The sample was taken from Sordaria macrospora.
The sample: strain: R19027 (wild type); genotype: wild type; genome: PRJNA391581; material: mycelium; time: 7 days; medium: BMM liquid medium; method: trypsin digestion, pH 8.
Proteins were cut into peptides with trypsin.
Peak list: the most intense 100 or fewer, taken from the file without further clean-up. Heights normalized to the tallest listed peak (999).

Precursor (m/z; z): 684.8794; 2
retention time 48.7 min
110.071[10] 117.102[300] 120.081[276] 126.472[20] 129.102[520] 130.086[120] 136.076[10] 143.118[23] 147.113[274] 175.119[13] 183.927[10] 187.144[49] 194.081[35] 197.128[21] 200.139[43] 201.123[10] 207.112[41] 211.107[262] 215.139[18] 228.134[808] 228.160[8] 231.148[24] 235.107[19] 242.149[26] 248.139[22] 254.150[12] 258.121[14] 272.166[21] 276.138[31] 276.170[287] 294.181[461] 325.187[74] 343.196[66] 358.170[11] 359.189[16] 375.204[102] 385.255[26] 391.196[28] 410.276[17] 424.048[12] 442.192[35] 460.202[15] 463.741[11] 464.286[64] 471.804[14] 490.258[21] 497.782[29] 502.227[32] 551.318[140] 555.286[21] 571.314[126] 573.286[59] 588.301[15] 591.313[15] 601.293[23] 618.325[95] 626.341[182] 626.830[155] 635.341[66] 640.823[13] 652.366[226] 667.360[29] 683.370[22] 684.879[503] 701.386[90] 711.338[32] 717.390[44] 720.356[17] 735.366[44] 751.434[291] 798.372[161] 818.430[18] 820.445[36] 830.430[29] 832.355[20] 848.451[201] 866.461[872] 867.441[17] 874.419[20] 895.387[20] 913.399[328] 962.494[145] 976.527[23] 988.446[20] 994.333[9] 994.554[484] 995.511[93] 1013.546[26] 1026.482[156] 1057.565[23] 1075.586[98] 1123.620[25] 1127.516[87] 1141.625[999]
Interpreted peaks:
imm. F	120.081
y1-H2O	129.102
y1-NH3	130.086
y1	147.113
a2	200.139
VT internal	201.123
b2-NH3	211.107
b2	228.134
y2-H2O	276.170
y2	294.181
KDV internal	343.196
TSGI internal	359.189
b3	375.204
FKD internal	391.196
y4	464.286
y9^2+	497.782
y5	551.318
y10^2+	571.314
b5-NH3	601.293
b5	618.325
y11-H2O^2+	626.341
y11-NH3^2+	626.830
y11^2+	635.341
y6	652.366
parent^2+	684.879
b6	717.390
y7	751.434
y8-H2O	848.451
y8	866.461
b9	962.494
y9	994.554
b10-H2O	1057.565
b10	1075.586
y10-H2O	1123.620
y10	1141.625
Top candidate: VQFKDVTSGIFK
Est. probability: 99%
PTMs: none; Bonds covered: 11 of 11; Protein: Glucose-6-phosphate 1-dehydrogenase (SMACR_04606, A0A8S8ZYY3); Position in protein: 354-365; Species: Sordaria macrospora; Neutral mass: 1367.744 Da; Stretches of unproven order: none